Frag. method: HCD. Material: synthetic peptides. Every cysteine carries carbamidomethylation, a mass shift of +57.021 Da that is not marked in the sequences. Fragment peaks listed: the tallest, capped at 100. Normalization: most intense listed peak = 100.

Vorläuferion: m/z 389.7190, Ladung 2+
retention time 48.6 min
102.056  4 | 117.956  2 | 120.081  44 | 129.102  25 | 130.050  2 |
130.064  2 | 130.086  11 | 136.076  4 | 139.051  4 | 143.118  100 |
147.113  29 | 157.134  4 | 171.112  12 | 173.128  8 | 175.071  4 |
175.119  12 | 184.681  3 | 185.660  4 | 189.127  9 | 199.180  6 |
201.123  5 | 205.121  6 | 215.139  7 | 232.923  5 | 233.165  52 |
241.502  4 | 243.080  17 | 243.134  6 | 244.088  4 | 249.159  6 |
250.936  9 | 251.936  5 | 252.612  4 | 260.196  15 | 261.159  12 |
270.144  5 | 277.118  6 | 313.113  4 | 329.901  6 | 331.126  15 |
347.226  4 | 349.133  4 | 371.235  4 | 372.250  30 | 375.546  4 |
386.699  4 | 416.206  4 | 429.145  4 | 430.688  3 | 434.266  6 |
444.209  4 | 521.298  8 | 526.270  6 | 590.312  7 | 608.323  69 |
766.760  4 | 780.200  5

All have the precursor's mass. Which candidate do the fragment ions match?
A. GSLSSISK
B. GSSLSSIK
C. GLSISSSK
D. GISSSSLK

GISSSSLK, listed as D. Matches among the b and y ions: 4 for A, 4 for B, 5 for C and 7 for D.

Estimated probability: 0.99
Annotated peaks: 129.102 is y1-H2O, 130.086 is y1-NH3, 143.118 is a2, 147.113 is y1, 171.112 is b2, 260.196 is y2, 347.226 is y3, 349.133 is int. SSSS, 434.266 is y4, 521.298 is y5, 590.312 is y6-H2O, 608.323 is y6